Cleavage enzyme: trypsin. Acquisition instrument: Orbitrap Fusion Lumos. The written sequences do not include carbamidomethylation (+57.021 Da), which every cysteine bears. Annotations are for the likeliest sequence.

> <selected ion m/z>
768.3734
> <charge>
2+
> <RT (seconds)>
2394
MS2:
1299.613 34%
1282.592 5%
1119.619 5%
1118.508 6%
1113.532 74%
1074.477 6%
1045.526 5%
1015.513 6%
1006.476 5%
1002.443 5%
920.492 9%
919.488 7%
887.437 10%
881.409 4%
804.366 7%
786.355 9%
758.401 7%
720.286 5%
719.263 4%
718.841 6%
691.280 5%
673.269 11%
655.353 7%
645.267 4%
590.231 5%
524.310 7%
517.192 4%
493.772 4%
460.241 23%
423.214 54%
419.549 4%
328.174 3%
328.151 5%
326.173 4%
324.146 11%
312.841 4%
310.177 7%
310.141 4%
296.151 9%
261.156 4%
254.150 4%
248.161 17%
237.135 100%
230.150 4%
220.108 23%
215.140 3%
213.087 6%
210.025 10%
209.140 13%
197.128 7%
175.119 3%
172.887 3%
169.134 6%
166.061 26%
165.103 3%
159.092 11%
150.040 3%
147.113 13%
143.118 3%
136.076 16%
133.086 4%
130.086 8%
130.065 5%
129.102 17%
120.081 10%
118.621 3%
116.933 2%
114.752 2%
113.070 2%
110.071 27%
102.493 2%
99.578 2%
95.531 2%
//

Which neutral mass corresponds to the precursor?
1534.732 Da, the result of (m/z minus 1.00728) times 2.

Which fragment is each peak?
y1 (147.113); y2 (310.177); y4 (524.310); y5 (655.353); y7 (887.437); y9 (1113.532); y10 (1299.613); y11 2+ (718.841); b2 (237.135); b3 (423.214); y1-H2O (129.102); y1-NH3 (130.086); y10-NH3 (1282.592); a2 (209.140); internal TL-H2O (197.128); internal TL (215.140); internal HW-CO (296.151); internal PET-H2O (310.141); internal HW (324.146); internal PET (328.151); internal PETMM (590.231); internal PETMMT (691.280); imm(H) (110.071); imm(Y) (136.076); imm(W) (159.092)

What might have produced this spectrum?
VHWPETMMTLYK - secure

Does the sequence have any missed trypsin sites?
Zero.

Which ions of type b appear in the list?
b2 and b3.

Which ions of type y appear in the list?
y1, y2, y4, y5, y7, y9, y10 and y11.